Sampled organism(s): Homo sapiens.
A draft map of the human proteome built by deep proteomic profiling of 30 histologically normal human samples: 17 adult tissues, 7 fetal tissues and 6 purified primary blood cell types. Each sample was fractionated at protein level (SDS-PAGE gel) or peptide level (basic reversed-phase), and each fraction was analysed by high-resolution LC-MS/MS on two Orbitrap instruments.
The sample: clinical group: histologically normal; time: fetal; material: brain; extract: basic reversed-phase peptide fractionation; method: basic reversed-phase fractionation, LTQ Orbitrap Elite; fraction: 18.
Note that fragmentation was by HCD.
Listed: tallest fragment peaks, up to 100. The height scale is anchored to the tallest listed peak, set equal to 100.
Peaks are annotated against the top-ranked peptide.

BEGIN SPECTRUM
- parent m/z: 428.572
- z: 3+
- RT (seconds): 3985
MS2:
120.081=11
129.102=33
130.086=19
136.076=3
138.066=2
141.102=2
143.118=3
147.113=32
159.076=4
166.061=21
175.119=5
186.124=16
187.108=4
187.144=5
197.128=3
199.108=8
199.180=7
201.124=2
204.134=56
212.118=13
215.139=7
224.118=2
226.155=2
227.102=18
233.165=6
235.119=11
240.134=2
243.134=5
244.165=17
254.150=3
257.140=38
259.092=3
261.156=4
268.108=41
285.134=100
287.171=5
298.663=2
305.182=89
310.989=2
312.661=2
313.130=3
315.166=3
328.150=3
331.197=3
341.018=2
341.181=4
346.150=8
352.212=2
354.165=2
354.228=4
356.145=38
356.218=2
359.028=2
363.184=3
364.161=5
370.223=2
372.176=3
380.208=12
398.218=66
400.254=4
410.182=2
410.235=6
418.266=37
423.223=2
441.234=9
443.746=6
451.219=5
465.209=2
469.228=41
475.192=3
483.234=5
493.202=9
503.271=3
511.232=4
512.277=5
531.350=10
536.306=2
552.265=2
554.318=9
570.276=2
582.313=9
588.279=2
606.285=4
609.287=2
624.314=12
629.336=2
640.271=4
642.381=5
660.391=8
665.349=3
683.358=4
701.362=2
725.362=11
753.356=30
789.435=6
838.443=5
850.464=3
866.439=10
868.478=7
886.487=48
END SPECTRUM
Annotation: {"imm. F": 120.081, "y1-H2O": 129.102, "y1-NH3": 130.086, "y1": 147.113, "int. TG": 159.076, "y2-H2O": 186.124, "y2-NH3": 187.108, "int. IT-CO": 187.144, "int. IT-H2O": 197.128, "int. PE-CO": 199.108, "y4-NH3++": 201.124, "y2": 204.134, "int. IT": 215.139, "int. PE": 227.102, "a2": 233.165, "int. HP": 235.119, "int. Q(+0.98)L": 243.134, "int. FH-CO": 257.140, "int. EQ(+0.98)": 259.092, "b2": 261.156, "int. FH": 285.134, "y3-H2O": 287.171, "y3": 305.182, "b5++": 312.661, "int. HPE-H2O": 346.150, "int. EQ(+0.98)L-H2O": 354.165, "int. PEQ(+0.98)": 356.145, "int. Q(+0.98)LI": 356.218, "int. HPE": 364.161, "a3": 370.223, "int. EQ(+0.98)L": 372.176, "b3-H2O": 380.208, "b3": 398.218, "y4-H2O": 400.254, "y4": 418.266, "y8++": 443.746, "int. PEQ(+0.98)L": 469.228, "int. HPEQ(+0.98)": 493.202, "y9-H2O++": 503.271, "int. FHPE": 511.232, "y9++": 512.277, "y5": 531.350, "int. PEQ(+0.98)LI": 582.313, "b5": 624.314, "y6-H2O": 642.381, "y6": 660.391, "int. PEQ(+0.98)LIT": 683.358, "a6": 725.362, "b6": 753.356, "y7": 789.435, "a7": 838.443, "b7": 866.439, "y8-H2O": 868.478, "y8": 886.487}
Candidate: LFHPEQ(+0.98)LITGK
Confidence: uncertain
Close rivals: IFHPEQ(+0.98)LITGK - uncertain